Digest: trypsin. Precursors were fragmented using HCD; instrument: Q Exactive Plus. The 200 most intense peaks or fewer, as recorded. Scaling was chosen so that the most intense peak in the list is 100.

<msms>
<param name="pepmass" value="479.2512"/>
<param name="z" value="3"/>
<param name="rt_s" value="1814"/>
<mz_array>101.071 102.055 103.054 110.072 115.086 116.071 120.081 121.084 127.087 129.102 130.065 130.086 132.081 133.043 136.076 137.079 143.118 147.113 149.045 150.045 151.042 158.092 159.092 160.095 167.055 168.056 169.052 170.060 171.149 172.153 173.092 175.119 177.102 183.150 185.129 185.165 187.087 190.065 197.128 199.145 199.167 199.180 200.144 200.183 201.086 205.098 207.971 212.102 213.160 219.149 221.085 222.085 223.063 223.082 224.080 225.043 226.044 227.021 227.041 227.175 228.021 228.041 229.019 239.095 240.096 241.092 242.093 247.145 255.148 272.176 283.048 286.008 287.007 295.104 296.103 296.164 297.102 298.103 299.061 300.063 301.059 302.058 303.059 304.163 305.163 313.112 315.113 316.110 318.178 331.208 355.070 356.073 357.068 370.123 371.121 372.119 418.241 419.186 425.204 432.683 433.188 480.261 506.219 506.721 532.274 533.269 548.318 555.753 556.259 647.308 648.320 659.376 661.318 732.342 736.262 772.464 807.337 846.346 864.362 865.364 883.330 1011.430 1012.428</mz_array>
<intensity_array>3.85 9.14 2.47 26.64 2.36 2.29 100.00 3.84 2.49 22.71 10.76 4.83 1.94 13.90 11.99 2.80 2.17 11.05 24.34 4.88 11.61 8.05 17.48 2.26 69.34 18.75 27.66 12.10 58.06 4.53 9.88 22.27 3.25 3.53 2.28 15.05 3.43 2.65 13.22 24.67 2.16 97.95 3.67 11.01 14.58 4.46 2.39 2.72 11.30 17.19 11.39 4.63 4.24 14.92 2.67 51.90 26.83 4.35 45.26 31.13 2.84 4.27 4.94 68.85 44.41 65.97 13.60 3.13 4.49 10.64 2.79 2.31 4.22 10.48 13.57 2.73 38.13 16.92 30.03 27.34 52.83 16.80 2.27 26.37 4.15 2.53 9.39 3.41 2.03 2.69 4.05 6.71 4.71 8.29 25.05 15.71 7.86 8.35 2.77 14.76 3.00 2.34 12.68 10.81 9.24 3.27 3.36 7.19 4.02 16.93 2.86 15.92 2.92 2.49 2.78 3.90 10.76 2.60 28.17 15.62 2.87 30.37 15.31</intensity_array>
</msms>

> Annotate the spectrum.
147.113 (y(1) +K) | 418.241 (y(3) +RD) | 533.269 (y(4) +D) | 647.308 (y(6) +GG) | 807.337 (y(7) +C[Carbamidomethyl]) | 864.362 (y(8) +G) | 432.683 (y(8)²⁺) | 1011.430 (y(9) +F) | 506.219 (y(9)²⁺) | 555.753 (y(10)²⁺ +V) | 227.175 (b(2) +LI) | 129.102 (y(1)-H2O) | 130.086 (y(1)-NH3) | 846.346 (y(8)-H2O) | 199.180 (a(2)) | 304.163 (int VFG) | 120.081 (F immonium) | 133.043 (C(cam) immonium) | 121.084 (F immonium iso1) | 200.183 (a(2) iso1) | 305.163 (int VFG iso1) | 433.188 (y(8)²⁺ iso1) | 506.721 (y(9)²⁺ iso1) | 556.259 (y(10)²⁺ iso1) | 865.364 (y(8) iso1) | 1012.428 (y(9) iso1)

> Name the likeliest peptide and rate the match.
LIVVFGC[Carbamidomethyl]GGDRDK - 0.99

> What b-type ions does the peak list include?
b2.

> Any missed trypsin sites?
Yes; the enzyme missed 1, after R11.